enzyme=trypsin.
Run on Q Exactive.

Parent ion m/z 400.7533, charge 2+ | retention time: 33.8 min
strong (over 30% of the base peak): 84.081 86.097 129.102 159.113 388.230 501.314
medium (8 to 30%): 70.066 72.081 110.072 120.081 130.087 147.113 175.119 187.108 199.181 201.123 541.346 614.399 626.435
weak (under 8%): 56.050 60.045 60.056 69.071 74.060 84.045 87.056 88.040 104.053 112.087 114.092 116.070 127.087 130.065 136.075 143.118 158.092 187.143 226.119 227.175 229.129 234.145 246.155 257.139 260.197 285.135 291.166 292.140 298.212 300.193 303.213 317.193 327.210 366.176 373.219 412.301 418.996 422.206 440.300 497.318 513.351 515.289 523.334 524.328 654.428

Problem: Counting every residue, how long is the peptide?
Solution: Peptide length = 8 residues.

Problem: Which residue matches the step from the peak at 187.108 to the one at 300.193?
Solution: The difference is 113.085, which corresponds to leucine or isoleucine (L/I), residue mass 113.084.

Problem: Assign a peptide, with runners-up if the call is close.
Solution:
1. SVIIAAAR: 99%

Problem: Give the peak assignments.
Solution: 175.12 is y1+, 246.16 is y2+, 317.19 is y3+, 388.23 is y4+, 501.31 is y5+, 614.40 is y6+, 187.11 is b2+, 300.19 is b3+, 158.09 is y1-NH3+, 229.13 is y2-NH3+, 60.05 is a1+, 159.11 is a2+, 199.18 is internal-II-CO, 227.18 is internal-II, 298.21 is internal-IIA, 72.08 is V immonium, 86.10 is L/I immonium, 112.09 is R-NH3 immonium

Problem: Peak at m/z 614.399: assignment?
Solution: m/z 614.399 = y6+; the last 6 residues (IIAAAR), charge 1+.

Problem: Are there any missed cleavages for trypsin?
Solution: None present.

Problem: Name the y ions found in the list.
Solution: y1, y2, y3, y4, y5 and y6.

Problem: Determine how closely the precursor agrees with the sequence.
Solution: theoretical_mz=400.7531; error=+0.6 ppm.